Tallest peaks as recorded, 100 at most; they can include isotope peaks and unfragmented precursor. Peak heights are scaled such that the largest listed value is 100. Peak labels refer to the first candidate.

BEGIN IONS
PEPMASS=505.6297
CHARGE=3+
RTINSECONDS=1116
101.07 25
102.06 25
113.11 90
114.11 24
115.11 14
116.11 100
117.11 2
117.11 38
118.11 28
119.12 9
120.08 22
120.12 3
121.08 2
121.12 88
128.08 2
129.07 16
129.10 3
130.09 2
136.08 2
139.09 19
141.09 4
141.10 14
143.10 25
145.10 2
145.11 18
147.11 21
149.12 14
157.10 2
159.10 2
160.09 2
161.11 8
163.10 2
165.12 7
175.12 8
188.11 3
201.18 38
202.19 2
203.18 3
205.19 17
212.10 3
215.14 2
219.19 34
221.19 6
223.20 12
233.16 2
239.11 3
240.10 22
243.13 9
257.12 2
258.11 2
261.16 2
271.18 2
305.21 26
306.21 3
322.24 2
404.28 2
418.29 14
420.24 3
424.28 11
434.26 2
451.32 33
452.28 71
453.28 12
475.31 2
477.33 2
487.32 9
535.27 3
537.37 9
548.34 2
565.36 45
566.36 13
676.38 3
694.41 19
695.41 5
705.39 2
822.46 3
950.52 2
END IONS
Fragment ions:
451.32: y_1
452.28: b_1
565.36: b_2
694.41: b_3
822.46: b_4
950.52: b_5
548.34: y_2-NH3
676.38: b_3-H2O
424.28: a_1
537.37: a_2
101.07: immonium Q
102.06: immonium E
305.21: tag ion
113.11: reporter ion
114.11: reporter ion
115.11: reporter ion
116.11: reporter ion
117.11: reporter ion
117.11: reporter ion
118.11: reporter ion
119.12: reporter ion
120.12: reporter ion
121.12: reporter ion
306.21: tag ion isotope
453.28: b_1 isotope
566.36: b_2 isotope
695.41: b_3 isotope
Plausible peptides:
- [iTRAQ8plex]-FLEQQNK[iTRAQ8plex] - 99%
Modified residues: an iTRAQ 8-plex tag on the N-terminus and an iTRAQ 8-plex tag on K7; Calculated monoisotopic mass: 1513.8714 Da; Neutral mass: 1513.867 Da

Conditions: The specimen is from Acanthochromis polyacanthus. Conditions of this sample: material: whole brain; time: juvenile, 5 weeks old; extract: protein, tryptic peptides, SCX fractionated; mixed channels: control and elevated CO2 (short-term, long-term, inter-generational) for sensitive and tolerant parental phenotypes. Proteins were cut into peptides with trypsin. The mass spectrometer used for acquisition was Q Exactive HF.